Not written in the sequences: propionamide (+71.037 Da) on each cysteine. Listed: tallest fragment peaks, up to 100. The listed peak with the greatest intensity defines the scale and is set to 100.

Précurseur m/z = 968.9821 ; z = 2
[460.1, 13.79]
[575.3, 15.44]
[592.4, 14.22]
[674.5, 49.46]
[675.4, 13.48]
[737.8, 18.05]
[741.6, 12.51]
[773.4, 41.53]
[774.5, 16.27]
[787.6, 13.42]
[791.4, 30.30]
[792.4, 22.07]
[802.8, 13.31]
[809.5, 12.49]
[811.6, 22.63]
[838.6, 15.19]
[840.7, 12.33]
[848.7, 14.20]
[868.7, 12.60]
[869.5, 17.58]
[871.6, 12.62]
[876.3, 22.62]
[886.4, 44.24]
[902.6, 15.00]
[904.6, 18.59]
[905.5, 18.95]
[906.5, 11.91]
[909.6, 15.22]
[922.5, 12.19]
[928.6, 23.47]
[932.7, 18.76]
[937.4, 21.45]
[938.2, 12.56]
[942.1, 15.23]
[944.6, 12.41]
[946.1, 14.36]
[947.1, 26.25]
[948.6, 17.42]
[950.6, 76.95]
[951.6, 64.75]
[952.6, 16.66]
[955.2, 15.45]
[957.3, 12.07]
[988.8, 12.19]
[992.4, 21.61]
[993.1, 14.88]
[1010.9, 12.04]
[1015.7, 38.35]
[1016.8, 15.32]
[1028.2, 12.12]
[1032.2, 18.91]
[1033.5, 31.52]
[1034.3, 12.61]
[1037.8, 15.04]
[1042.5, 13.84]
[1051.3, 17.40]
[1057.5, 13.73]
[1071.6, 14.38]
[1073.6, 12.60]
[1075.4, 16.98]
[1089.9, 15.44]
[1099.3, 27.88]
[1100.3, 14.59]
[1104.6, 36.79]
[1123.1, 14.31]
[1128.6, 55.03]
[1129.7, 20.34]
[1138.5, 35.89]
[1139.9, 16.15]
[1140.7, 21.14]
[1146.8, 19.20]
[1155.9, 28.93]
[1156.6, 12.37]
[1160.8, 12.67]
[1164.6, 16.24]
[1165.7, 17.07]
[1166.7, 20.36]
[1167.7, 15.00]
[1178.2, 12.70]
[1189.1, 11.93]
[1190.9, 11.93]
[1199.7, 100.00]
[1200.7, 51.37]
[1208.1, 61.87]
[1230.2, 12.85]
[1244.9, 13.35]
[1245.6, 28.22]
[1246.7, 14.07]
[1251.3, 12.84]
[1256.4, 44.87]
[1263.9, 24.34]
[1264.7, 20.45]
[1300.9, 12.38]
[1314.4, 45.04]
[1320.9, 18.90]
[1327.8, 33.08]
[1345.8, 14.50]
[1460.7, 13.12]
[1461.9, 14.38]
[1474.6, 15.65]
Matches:
- ESVFM(ox)QALELVVDDPTK (99%)
Mods: oxidation on M5
Calculated monoisotopic mass: 1935.9499 Da
Mass error: -0.2 ppm
Intensity explained: 35%
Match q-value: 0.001
Measured neutral mass: 1935.950 Da
Order taken from the database: E1-V3, D13-K17
Interpreted peaks:
575.3,y5
674.5,y6
773.4,y7
886.4,y8
1015.7,y9
1128.6,y10
1199.7,y11
1327.8,y12
1474.6,y13
811.6,y14^2
809.5,b7
922.5,b8
1164.6,b10
592.4,b5-H2O
791.4,b7-H2O
905.5,b8-NH3
1033.5,b9-H2O
1345.8,b12-NH3
1460.7,b13-NH3
904.6,b8-H2O or y16^2
675.4,y6+i
774.5,y7+i
906.5,b8-NH3+i
1016.8,y9+i
1034.3,b9-H2O+i
1129.7,y10+i
1200.7,y11+i
1461.9,b13-NH3+i

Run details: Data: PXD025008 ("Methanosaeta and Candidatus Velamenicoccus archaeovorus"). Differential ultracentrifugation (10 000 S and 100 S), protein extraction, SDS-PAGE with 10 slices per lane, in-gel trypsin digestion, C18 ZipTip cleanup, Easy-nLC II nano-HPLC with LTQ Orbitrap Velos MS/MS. Sample details: run type: fraction series; organism: Methanosaeta and Candidatus Velamenicoccus archaeovorus (enrichment culture); material: cells; medium: methanogenic medium with limonene as carbon source; extract: 10 000 S pellet (10kS cells); fraction: gel slice 02. The protein sample was treated with trypsin for digestion. Tandem mass spectra were obtained on LTQ Orbitrap Velos by means of CID fragmentation. Low-resolution MS/MS; allow 0.5 m/z on fragment masses.